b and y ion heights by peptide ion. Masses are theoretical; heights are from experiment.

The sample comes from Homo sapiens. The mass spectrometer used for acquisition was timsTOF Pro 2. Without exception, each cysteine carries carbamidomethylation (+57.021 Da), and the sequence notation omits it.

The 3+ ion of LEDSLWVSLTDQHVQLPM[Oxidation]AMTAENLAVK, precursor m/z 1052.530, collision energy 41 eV
243.134:100 <b2>
358.161:19 <b3>
445.193:58 <b4>
558.277:18 <b5>
646.323:48 <y12(2+)>
673.388:31 <y6>
702.865:64 <y13(2+)>
744.356:34 <b6>
744.425:36 <y7>
766.894:38 <y14(2+)>
816.428:42 <y15(2+)>
843.425:31 <b7>
845.473:46 <y8>
948.987:32 <y17(2+)>
976.513:25 <y9>
1006.501:32 <y18(2+)>
1047.550:15 <y10>
1055.020:24 <b18(2+)>
1057.024:33 <y19(2+)>
1090.538:24 <b19(2+)>
1157.083:45 <y21(2+)>
1194.586:28 <y11>
1206.582:65 <b21(2+)>
1206.617:39 <y22(2+)>
1291.638:36 <y12>
1299.656:47 <y23(2+)>

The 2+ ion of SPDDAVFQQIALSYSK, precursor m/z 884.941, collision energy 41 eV
415.146:73 <b4>
484.240:58 <y4>
486.183:78 <b5>
585.251:100 <b6>
668.361:64 <y6>
732.320:60 <b7>
781.445:8 <y7>
860.378:65 <b8>
909.504:50 <y8>
988.437:43 <b9>
1037.563:72 <y9>
1101.521:42 <b10>
1172.558:64 <b11>
1184.631:63 <y10>
1283.699:82 <y11>
1285.642:73 <b12>
1354.737:60 <y12>
1372.674:81 <b13>
1469.763:61 <y13>
1535.738:19 <b14>

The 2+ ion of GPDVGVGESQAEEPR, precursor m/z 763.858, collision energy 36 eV
426.198:100 <b5>
525.267:42 <b6>
798.363:85 <b9>
816.385:48 <y7>
1002.449:69 <y9>
1101.517:41 <y10>
1158.539:31 <y11>
1352.596:38 <b14>

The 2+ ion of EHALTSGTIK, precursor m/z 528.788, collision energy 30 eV
267.109:70 <b2>
338.146:45 <b3>
451.230:50 <b4>
505.298:38 <y5>
606.346:85 <y6>
696.331:62 <b7>
719.430:51 <y7>
790.467:100 <y8>
797.379:62 <b8>

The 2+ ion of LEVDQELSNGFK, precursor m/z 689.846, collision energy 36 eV
243.134:52 <b2>
465.246:63 <y4>
552.278:31 <y5>
585.288:55 <b5>
665.362:59 <y6>
714.330:46 <b6>
794.404:34 <y7>
827.415:43 <b7>
922.463:41 <y8>
1028.490:43 <b9>
1037.490:54 <y9>
1085.511:10 <b10>
1136.558:100 <y10>
1265.601:36 <y11>

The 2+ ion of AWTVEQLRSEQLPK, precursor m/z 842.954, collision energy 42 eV
244.166:74 <y2>
359.171:100 <b3>
857.484:29 <y7>
1227.669:72 <y10>
1326.738:55 <y11>
1328.659:51 <b11>
1441.743:57 <b12>

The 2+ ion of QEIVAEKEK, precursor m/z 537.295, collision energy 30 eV
258.108:69 <b2>
276.155:76 <y2>
371.193:88 <b3>
404.250:80 <y3>
470.261:54 <b4>
533.293:100 <y4>
604.330:76 <y5>
670.341:19 <b6>
703.398:67 <y6>
816.483:89 <y7>
927.478:63 <b8>
945.525:37 <y8>

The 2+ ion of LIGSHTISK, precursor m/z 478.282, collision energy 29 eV
448.277:43 <y4>
585.336:7 <y5>
609.336:100 <b6>
672.367:48 <y6>
729.389:100 <y7>
809.452:62 <b8>
842.473:54 <y8>

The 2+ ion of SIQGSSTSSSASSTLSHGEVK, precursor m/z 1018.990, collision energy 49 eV
432.245:100 <y4>
569.304:41 <y5>
1044.532:60 <y10>
1115.569:65 <y11>
1202.601:37 <y12>
1381.644:79 <b15>
1477.713:21 <y15>

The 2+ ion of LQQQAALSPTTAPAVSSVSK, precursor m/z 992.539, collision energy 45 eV
498.267:45 <b4>
640.341:100 <b6>
753.425:58 <b7>
774.436:51 <y8>
840.457:61 <b8>
845.473:34 <y9>
946.520:25 <y10>
1144.621:47 <y12>
1231.653:69 <y13>
1344.737:86 <y14>
1415.774:76 <y15>

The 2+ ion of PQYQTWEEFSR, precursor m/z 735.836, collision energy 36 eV
226.119:41 <b2>
262.151:20 <y2>
389.182:43 <b3>
409.219:100 <y3>
517.241:21 <b4>
538.262:30 <y4>
618.288:14 <b5>
667.305:61 <y5>
804.367:26 <b6>
853.384:50 <y6>
954.432:94 <y7>
1062.453:25 <b8>
1082.490:23 <y8>
1209.521:57 <b9>
1245.553:46 <y9>